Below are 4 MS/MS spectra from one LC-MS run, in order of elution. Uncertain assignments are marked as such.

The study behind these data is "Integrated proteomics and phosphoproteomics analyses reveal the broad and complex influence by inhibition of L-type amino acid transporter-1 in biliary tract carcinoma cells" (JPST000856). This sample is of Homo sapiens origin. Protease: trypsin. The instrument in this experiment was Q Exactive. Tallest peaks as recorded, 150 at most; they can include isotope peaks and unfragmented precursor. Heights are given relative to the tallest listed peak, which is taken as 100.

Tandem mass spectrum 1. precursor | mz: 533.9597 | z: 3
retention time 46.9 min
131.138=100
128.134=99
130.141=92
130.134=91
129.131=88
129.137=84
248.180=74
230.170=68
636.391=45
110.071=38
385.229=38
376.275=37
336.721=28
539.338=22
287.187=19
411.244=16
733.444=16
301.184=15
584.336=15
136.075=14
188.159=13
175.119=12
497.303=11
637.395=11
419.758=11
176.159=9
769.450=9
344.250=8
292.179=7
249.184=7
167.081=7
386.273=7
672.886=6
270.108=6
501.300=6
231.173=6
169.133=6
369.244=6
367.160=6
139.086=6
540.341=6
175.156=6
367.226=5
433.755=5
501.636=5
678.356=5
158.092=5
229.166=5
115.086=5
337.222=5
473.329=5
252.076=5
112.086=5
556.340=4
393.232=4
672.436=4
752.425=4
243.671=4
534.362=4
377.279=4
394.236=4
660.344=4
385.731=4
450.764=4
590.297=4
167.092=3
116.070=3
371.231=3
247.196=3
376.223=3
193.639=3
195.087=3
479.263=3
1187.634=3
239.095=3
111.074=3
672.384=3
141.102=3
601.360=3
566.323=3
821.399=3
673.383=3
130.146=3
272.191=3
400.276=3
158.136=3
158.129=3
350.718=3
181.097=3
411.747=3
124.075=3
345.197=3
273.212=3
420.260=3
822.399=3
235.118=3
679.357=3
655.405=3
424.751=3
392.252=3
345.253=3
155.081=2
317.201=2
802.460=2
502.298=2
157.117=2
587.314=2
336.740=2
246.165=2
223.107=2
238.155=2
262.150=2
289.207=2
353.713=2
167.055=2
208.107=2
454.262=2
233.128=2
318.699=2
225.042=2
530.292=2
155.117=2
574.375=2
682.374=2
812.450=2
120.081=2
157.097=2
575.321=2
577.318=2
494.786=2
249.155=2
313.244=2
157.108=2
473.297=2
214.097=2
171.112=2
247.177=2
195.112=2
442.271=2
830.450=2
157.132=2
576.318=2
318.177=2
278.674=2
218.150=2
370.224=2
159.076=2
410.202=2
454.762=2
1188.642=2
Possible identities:
#1 [TMT6plex]-RQSVS[Phospho]PPYK[TMT6plex] (99%)
Modified residues: a TMT 6/10/11-plex tag on the N-terminus, phosphorylation on S5 and a TMT 6/10/11-plex tag on K9
Molecular formula: C63[13C]8H117N16[15N]2O21P
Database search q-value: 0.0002
Peaks accounted for:
ion	m/z
y1	376.275
y2	539.338
y3	636.391
y3^2+	318.699
y4	733.444
y4^2+	367.226
b1	386.273
b1^2+	193.639
b3	601.360
b3^2+	301.184
b4^2+	350.718
y5-98	802.460
y7-98^2+	494.786
b2-17	497.303
b2-17^2+	249.155
b3-17	584.336
b3-18^2+	292.179
b5-98	769.450
b5-98^2+	385.229
b6-98^2+	433.755
prec-98^3+	501.300
imm(R-17)	112.086
imm(Y)	136.075
tag ion	230.170
tag reporter	128.134
tag reporter	129.131
tag reporter	129.137
tag reporter	130.134
tag reporter	130.141
tag reporter	130.146
tag reporter	131.138
tag ion isotope	231.173
y1 isotope	377.279
b5-98^2+ isotope	385.731
prec-98^3+ isotope	501.636
y2 isotope	540.341
y3 isotope	637.395

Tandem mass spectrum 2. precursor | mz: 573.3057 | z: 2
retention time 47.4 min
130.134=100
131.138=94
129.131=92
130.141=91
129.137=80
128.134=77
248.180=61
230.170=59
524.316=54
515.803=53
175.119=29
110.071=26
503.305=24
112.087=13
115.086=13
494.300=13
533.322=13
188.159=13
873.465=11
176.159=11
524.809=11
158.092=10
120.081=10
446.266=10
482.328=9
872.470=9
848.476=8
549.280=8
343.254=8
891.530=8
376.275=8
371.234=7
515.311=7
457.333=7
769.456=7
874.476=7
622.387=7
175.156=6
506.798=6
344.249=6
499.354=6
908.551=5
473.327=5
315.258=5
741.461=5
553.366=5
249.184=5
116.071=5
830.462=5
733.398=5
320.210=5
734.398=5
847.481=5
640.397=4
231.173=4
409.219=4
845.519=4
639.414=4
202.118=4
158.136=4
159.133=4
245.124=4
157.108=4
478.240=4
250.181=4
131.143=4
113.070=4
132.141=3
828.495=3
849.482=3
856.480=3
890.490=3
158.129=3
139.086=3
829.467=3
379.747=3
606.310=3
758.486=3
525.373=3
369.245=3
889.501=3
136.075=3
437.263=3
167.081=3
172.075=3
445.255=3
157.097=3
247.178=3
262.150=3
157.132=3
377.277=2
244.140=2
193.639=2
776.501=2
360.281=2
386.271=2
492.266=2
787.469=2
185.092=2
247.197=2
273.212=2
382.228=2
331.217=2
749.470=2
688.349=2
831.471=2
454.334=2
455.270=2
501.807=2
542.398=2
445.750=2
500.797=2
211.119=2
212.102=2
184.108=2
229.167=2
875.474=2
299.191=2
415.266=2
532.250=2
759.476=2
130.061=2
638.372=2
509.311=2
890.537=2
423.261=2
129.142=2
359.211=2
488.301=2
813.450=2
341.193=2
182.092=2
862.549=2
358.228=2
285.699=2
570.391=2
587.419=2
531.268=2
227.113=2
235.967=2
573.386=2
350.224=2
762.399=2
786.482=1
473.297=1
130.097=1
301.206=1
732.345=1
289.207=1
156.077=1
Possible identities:
#1 [TMT6plex]-LRAS[Phospho]FSR (98%)
Modified residues: a TMT 6/10/11-plex tag on the N-terminus and phosphorylation on S4
Molecular formula: C44[13C]4H82N14[15N]O15P
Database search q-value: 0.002
Peaks accounted for:
ion	m/z
y1	175.119
y2	262.150
y3	409.219
b1	343.254
b2	499.354
b3	570.391
y1-18	157.108
y1-17	158.092
y2-18	244.140
y2-17	245.124
y4-98	478.240
y5-98	549.280
b2-17	482.328
b3-17	553.366
b4-98	639.414
b4-98^2+	320.210
b5-98	786.482
b6-98^2+	437.263
a1	315.258
a3	542.398
prec-98^2+	524.316
imm(R-17)	112.087
imm(F)	120.081
tag ion	230.170
tag reporter	128.134
tag reporter	129.131
tag reporter	129.137
tag reporter	129.142
tag reporter	130.134
tag reporter	130.141
tag reporter	131.138
tag reporter	131.143
tag reporter isotope	132.141
tag ion isotope	231.173

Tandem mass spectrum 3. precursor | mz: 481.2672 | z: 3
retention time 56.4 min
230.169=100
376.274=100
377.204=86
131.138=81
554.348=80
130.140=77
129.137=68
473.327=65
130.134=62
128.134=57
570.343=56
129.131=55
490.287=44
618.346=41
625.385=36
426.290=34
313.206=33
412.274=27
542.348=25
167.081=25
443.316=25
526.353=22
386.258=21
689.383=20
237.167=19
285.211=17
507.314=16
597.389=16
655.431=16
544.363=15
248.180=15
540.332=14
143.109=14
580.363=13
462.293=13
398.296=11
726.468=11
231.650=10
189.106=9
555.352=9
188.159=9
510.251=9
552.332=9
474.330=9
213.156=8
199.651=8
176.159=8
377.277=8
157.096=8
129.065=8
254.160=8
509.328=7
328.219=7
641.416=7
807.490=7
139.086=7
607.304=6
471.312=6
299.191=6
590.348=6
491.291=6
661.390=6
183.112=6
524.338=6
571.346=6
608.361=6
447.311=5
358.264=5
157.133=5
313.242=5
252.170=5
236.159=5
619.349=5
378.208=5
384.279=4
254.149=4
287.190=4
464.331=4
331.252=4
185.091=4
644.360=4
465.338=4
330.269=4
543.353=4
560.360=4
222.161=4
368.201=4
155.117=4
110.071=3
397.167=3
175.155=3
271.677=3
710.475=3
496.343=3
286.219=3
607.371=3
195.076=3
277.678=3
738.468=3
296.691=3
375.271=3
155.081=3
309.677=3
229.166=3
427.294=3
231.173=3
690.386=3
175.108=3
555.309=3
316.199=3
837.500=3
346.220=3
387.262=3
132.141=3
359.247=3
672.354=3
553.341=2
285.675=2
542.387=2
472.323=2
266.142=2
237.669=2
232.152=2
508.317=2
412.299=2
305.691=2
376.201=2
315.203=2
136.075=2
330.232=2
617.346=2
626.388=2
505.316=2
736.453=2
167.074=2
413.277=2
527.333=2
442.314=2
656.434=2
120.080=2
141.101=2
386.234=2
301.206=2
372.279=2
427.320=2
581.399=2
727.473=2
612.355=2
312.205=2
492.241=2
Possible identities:
#1 [TMT6plex]-M[Oxidation]LQAIS[Phospho]PK[TMT6plex] (75%)
#2 [TMT6plex]-M[Oxidation]LQALS[Phospho]PK[TMT6plex] (20%)
These differ only by I and L, which have the same mass.
Peaks accounted for for the leading candidate:
ion	m/z
y1	376.274
y2	473.327
y2^2+	237.167
b1	377.204
b2	490.287
b3	618.346
b4	689.383
y1-18	358.264
y1-17	359.247
y3-98	542.348
y3-98^2+	271.677
y4-98	655.431
y4-98^2+	328.219
y4-18^2+	368.201
y5-98	726.468
b2-64	426.290
b3-64	554.348
b4-64	625.385
b4-17	672.354
b5-64	738.468
a2	462.293
a3	590.348
a4	661.390
tag ion	230.169
tag reporter	128.134
tag reporter	129.131
tag reporter	129.137
tag reporter	130.134
tag reporter	130.140
tag reporter	131.138
tag reporter isotope	132.141
tag ion isotope	231.173
y2^2+ isotope	237.669
y1 isotope	377.277
b1 isotope	378.208
b2-64 isotope	427.294
y2 isotope	474.330
b2 isotope	491.291
y3-98 isotope	543.353
b3-64 isotope	555.352
b3 isotope	619.349
b4-64 isotope	626.388
y4-98 isotope	656.434
b4 isotope	690.386
y5-98 isotope	727.473

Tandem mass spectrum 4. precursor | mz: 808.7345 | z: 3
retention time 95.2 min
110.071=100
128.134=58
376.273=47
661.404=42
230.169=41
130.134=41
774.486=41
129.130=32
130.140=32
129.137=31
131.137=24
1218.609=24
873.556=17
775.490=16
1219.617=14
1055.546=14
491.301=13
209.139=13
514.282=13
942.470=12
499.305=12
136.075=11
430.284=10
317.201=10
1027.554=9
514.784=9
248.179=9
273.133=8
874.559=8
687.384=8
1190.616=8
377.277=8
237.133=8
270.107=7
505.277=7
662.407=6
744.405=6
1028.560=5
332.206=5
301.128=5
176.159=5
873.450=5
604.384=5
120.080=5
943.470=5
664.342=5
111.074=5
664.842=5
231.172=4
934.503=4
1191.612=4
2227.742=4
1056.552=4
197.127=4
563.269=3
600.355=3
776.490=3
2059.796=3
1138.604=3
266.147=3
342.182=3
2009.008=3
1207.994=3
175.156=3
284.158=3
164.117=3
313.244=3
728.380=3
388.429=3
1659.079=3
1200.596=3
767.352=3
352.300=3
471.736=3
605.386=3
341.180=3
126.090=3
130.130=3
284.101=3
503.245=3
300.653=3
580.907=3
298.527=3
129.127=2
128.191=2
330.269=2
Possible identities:
#1 [TMT6plex]-SLS[Phospho]TSGES[Phospho]LYHVLGLDK[TMT6plex] (40%)
#2 [TMT6plex]-SLS[Phospho]TSGESLY[Phospho]HVLGLDK[TMT6plex] (35%)
#3 [TMT6plex]-SLST[Phospho]SGES[Phospho]LYHVLGLDK[TMT6plex] (5%)
#4 [TMT6plex]-SLSTS[Phospho]GES[Phospho]LYHVLGLDK[TMT6plex] (5%)
The fragments leave the site open.
Peaks accounted for for the leading candidate:
ion	m/z
y1	376.273
y2	491.301
y3	604.384
y4	661.404
y5	774.486
y6	873.556
b1	317.201
b2	430.284
b3-98	499.305
b4-98	600.355
b5-98	687.384
b5-18	767.352
b6-98	744.405
b7-98	873.450
internal HV-28	209.139
internal HV	237.133
internal YH-28	273.133
internal YH	301.128
imm(H)	110.071
imm(Y)	136.075
tag ion	230.169
tag reporter	128.134
tag reporter	129.127
tag reporter	129.130
tag reporter	129.137
tag reporter	130.130
tag reporter	130.134
tag reporter	130.140
tag reporter	131.137
imm(H) isotope	111.074
tag ion isotope	231.172
y1 isotope	377.277
y3 isotope	605.386
y4 isotope	662.407
y5 isotope	775.490
y5 2nd isotope	776.490
y6 isotope	874.559